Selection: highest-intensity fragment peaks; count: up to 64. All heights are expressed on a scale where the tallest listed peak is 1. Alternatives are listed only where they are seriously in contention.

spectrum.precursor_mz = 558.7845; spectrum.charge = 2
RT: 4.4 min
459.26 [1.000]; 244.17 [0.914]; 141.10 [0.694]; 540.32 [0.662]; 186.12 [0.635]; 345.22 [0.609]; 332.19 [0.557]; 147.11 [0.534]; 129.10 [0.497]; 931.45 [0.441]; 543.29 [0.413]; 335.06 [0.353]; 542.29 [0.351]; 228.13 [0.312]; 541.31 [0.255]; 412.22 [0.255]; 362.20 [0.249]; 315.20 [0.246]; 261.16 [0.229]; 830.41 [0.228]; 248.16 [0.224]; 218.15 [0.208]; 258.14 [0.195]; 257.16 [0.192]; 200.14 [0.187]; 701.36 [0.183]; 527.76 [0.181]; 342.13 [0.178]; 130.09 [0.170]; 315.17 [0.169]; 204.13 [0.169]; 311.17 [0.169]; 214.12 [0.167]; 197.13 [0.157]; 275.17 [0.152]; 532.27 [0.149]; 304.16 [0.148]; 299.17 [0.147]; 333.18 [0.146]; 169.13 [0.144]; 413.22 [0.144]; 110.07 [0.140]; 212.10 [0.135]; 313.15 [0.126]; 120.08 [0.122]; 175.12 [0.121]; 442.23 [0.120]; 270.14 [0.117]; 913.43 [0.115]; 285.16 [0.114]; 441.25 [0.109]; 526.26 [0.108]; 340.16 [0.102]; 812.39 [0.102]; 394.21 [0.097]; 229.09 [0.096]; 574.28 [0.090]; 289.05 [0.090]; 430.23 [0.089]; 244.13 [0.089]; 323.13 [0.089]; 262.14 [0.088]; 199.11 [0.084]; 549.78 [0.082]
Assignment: [Carbamidomethyl]-KTEGTPNQGK (confidence 90%)
Molecular formula: C45H77N15O18 | Mass error: -2.4 ppm | Order not fixed by the main ion series: G4-T5, P6-N7
Assigned peaks: y1-H2O at 129.10; y1-NH3 at 130.09; y1 at 147.11; b1 at 186.12; y2 at 204.13; b2-NH3 at 270.14; internal TPN at 313.15; y3-NH3 at 315.17; y3 at 332.19; internal PNQ at 340.16; y5-NH3 at 526.26; y5 at 543.29; precursor-H2O^2 at 549.78; b5 at 574.28; y7 at 701.36; y8-H2O at 812.39; y8 at 830.41; b8 at 913.43; y9 at 931.45

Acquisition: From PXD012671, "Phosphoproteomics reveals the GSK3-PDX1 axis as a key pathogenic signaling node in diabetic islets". Species listed for the study: Homo sapiens and Mus musculus. Conditions of this sample: material: pancreatic islets. The enzyme used for digestion was trypsin. Which instrument and fragmentation? Q Exactive and HCD.